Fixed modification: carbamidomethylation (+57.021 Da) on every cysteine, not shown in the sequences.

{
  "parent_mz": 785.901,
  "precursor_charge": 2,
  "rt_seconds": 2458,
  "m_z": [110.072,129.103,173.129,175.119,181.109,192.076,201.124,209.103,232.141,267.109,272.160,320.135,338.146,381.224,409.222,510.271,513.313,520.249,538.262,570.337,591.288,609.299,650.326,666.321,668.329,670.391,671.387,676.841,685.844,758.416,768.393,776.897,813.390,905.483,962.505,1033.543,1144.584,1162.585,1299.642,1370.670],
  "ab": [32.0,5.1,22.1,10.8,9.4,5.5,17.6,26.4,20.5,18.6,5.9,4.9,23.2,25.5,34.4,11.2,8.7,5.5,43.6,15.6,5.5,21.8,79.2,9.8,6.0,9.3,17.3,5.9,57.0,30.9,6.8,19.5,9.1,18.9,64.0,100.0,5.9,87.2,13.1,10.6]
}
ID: TVAHEAGFSTGPAIGR
Certainty: 99%
Modified residues: none
Chemical formula: C68H107N21O22
Share of listed intensity explained: 96%
Bonds covered: 12 of 15
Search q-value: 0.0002
Neutral mass: 1569.787 Da
Order not shown by the fragments: T1-V2, P12-I14
Labelled peaks: 110.072 is immonium H; 173.129 is a2; 175.119 is y1; 181.109 is internal-AH-28; 201.124 is b2; 209.103 is internal-AH; 232.141 is y2; 267.109 is internal-HE; 272.160 is b3; 320.135 is internal-AHE-18; 338.146 is internal-AHE; 381.224 is a4; 409.222 is b4; 510.271 is a5; 513.313 is y5; 520.249 is b5-18; 538.262 is b5; 570.337 is y6; 591.288 is b6-18; 609.299 is b6; 650.326 is y13^2; 666.321 is b7; 671.387 is y7; 676.841 is y14-18^2; 685.844 is y14^2; 758.416 is y8; 776.897 is precursor-18^2; 813.390 is b8; 905.483 is y9; 962.505 is y10; 1033.543 is y11; 1144.584 is y12-18; 1162.585 is y12; 1299.642 is y13; 1370.670 is y14

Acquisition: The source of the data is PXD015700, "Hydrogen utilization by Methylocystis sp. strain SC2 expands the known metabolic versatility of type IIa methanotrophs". Material from Methylocystis hydrogenophila was analysed. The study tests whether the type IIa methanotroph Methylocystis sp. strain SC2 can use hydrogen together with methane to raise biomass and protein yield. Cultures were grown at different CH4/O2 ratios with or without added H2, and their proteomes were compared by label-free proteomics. Sample conditions: strain: SC2; material: cells. The enzyme used for digestion was trypsin. Instrument of acquisition: Q Exactive.